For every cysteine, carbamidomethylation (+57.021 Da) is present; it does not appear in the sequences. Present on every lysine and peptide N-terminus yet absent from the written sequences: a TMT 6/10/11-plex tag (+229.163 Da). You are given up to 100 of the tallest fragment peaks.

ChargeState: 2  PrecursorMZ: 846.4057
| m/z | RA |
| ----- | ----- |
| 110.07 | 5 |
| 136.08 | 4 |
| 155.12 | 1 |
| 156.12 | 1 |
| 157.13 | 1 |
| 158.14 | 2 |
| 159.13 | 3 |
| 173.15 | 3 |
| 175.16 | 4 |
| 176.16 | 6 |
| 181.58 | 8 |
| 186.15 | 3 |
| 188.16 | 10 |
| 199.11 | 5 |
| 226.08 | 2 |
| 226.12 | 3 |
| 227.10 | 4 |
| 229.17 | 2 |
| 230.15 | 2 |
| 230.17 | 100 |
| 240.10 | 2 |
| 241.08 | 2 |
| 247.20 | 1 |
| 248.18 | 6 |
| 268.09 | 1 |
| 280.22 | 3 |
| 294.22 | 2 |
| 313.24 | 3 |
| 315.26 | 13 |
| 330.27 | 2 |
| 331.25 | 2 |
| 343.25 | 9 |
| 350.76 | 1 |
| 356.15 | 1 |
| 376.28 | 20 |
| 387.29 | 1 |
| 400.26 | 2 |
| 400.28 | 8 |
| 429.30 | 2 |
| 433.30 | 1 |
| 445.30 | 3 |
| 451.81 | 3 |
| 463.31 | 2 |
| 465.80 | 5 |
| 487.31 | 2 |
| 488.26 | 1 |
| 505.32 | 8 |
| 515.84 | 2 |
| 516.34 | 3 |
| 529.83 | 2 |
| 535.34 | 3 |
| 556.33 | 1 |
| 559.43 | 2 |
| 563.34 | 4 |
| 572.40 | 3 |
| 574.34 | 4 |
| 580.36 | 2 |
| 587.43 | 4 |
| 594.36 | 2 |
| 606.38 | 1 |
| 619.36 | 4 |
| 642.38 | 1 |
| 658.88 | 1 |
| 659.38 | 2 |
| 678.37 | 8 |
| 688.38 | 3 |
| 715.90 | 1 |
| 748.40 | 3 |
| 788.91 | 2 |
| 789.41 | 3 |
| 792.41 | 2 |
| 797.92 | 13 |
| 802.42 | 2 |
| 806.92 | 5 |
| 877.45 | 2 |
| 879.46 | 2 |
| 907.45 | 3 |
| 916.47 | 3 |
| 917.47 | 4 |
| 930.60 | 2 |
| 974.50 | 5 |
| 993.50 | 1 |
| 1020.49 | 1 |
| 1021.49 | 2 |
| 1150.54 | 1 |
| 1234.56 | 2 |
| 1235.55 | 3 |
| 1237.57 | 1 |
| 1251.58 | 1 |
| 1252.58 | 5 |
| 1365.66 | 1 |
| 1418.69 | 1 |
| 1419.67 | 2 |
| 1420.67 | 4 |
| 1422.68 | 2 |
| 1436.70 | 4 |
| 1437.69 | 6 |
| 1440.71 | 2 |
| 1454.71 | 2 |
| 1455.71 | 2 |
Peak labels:
m/z 376.28: y1 +K
m/z 343.25: b1 +I
m/z 400.28: b2 +G
m/z 563.34: b3 +Y
m/z 678.37: b4 +D
m/z 792.41: b5 +N
m/z 1020.49: b7 +NN
m/z 445.30: y2-H3PO4
m/z 574.34: y3-H3PO4
m/z 688.38: y4-H3PO4
m/z 802.42: y5-H3PO4
m/z 916.47: y6-H3PO4
m/z 1251.58: y9-H3PO4
m/z 315.26: a1
m/z 535.34: a3
m/z 136.08: imm(Y)
m/z 230.17: cleaved tag
m/z 1021.49: b7 isotope
Match: IGYDNNNES[+79.9663]K (98%)
Mods: phosphorylation on S9
Elemental formula: C63[13C]8H113N16[15N]2O27P
Share of listed intensity explained: 44%
Backbone bonds with an ion: 7 of 9
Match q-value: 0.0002
Protein match: Phosphoinositide-binding protein, putative (PF3D7_0720700, Q8IBP4)
Protein positions: 1228-1237
Neutral mass: 1690.797 Da

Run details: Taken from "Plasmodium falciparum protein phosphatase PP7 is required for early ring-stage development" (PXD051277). Origin (species): Plasmodium falciparum 3D7. Experimental condition: strain: 3D7 DiCre PP7-HA:loxP; material: schizonts (saponin-lysed parasite pellet); medium: RPMI 1640 with Albumax II in human erythrocytes; extract: SMOAC phosphopeptide enrichment, basic reversed-phase fractionation; tmt channels: vehicle (DMSO) vs rapamycin-induced PP7 disruption, 5 each; fraction: fraction 4. Digestion protease: trypsin. Recorded with HCD fragmentation (instrument: Orbitrap Eclipse).